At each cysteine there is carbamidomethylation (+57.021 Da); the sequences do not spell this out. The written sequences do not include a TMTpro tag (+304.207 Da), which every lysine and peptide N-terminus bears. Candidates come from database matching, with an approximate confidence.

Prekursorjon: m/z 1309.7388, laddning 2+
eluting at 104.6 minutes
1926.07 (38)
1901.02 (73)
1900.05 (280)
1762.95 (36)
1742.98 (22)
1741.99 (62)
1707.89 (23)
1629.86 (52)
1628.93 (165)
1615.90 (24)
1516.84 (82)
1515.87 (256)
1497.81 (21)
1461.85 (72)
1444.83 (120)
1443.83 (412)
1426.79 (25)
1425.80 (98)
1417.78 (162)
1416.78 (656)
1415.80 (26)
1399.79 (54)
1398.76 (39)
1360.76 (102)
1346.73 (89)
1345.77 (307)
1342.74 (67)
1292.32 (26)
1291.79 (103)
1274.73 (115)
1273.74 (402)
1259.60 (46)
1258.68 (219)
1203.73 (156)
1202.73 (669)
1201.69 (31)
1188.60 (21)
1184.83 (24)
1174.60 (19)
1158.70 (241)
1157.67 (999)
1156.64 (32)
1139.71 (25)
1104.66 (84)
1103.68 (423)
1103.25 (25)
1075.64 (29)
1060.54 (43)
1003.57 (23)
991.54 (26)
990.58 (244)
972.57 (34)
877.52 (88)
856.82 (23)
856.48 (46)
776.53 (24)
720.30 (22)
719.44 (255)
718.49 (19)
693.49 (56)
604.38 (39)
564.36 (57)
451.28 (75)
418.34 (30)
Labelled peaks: 418.34 [b1], 451.28 [y1], 564.36 [y2], 604.38 [b2], 693.49 [y3], 719.44 [b3], 720.30 [b3 13C], 776.53 [b4], 856.48 [y4], 877.52 [b5], 972.57 [b6-H2O], 990.58 [b6], 991.54 [b6 13C], 1003.57 [y5], 1060.54 [y6], 1075.64 [a7], 1103.68 [b7], 1104.66 [b7 13C], 1139.71 [y7-H2O], 1157.67 [y7], 1158.70 [y7 13C], 1184.83 [b8-H2O], 1202.73 [b8], 1203.73 [b8 13C], 1258.68 [y8], 1259.60 [y8 13C], 1273.74 [b9], 1274.73 [b9 13C], 1342.74 [b10-H2O], 1345.77 [y9], 1346.73 [y9 13C], 1360.76 [b10], 1398.76 [y10-H2O], 1399.79 [y10-NH3], 1416.78 [y10], 1417.78 [y10 13C], 1443.83 [b11-H2O], 1444.83 [b11-H2O 13C], 1461.85 [b11], 1497.81 [y11-H2O], 1515.87 [y11], 1516.84 [y11 13C], 1615.90 [b13], 1628.93 [y12], 1629.86 [y12 13C], 1741.99 [y13], 1742.98 [y13 13C], 1762.95 [b14], 1900.05 [y15], 1901.02 [y15 13C], 1926.07 [b15]
Rank 1: LWDGTLLVASTPGFYEIK
Chance of being right: 0.99
Modifications: only the fixed ones
Molecular formula: C112[13C]14H194N22[15N]4O33
Error: -0.8 ppm
Backbone bonds with an ion: 17 of 17
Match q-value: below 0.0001
Protein: Uncharacterized protein (KY5_2764c, A0A291Q836)
Protein's organism: Streptomyces formicae
Stretches of unproven order: none

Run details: The sample under study is from Streptomyces formicae. Sample conditions: material: whole-cell biomass; medium: SFM agar; time: 5 days growth. The proteins were cleaved with trypsin. The peptide ions were fragmented by CID; the mass spectrometer was Orbitrap Eclipse. Fragment masses are of low resolution, good to about 0.5 m/z.